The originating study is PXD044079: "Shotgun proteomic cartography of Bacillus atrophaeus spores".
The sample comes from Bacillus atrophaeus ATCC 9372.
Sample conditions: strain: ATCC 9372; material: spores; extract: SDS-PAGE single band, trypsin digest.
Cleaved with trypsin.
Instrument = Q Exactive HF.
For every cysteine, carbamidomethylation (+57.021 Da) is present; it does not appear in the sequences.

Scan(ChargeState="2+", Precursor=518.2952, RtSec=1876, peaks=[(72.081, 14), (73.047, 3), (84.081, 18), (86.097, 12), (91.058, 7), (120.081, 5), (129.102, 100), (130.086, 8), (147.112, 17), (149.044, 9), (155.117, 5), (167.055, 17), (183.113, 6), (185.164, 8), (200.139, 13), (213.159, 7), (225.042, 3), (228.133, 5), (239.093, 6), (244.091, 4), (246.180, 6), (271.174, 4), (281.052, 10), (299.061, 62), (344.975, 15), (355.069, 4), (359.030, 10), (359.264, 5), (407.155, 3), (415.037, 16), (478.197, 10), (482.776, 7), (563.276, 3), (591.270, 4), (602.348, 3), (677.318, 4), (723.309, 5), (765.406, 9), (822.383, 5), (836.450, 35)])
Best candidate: AKAYQDIVK
Probability: 99%
Chemical formula: C47H78N12O14 | Calculated mass: 1034.5760 Da | Precursor mass error: -0.2 ppm | Intensity explained: 54% | Cleavages seen: 7 of 8 | Source protein: Fumarate hydratase class II (fumC, A0ABM5M0W0) | Protein's organism: Bacillus atrophaeus | Measured neutral mass: 1034.576 Da | Order not fixed by the main ion series: Q5-D6
Identified fragments: 129.10 [y1-H2O], 836.45 [y7], 84.08 [immonium K-NH3], 147.11 [y1], 72.08 [immonium V], 200.14 [b2], 86.10 [immonium L/I], 765.41 [y6], 130.09 [y1-NH3], 482.78 [y8++], 246.18 [y2], 183.11 [b2-NH3], 359.26 [y3], 271.17 [b3], 677.32 [b6], 602.35 [y5], 407.16 [int. YQD]